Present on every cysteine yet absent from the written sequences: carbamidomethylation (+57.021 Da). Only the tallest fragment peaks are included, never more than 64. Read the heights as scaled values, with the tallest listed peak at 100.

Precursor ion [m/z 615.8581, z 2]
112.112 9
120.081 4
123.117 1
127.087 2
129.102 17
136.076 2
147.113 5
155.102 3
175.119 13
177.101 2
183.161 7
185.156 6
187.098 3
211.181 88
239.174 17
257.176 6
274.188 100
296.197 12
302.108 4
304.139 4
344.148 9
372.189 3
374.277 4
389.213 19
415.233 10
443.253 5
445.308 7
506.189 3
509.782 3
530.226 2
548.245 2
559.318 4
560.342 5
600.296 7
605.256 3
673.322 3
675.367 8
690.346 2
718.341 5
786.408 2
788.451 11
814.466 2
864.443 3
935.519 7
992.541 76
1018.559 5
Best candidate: [+26.0157]-LVGFIDDAVKK - 60%; anything else - 40%
Assignments: y1 = 147.113, y3 = 374.277, y5 = 560.342, y6 = 675.367, y7 = 788.451, y8 = 935.519, y9 = 992.541, b2 = 239.174, b3 = 296.197, b7 = 786.408, y1-H2O = 129.102, a1 = 112.112, a2 = 211.181, int. IDD = 344.148, imm. F = 120.081

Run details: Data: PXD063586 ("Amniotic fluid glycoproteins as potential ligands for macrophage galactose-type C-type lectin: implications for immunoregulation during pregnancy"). The sample derives from Homo sapiens. The peptides come from proteins digested with trypsin. The measurements were made on Orbitrap Exploris 480.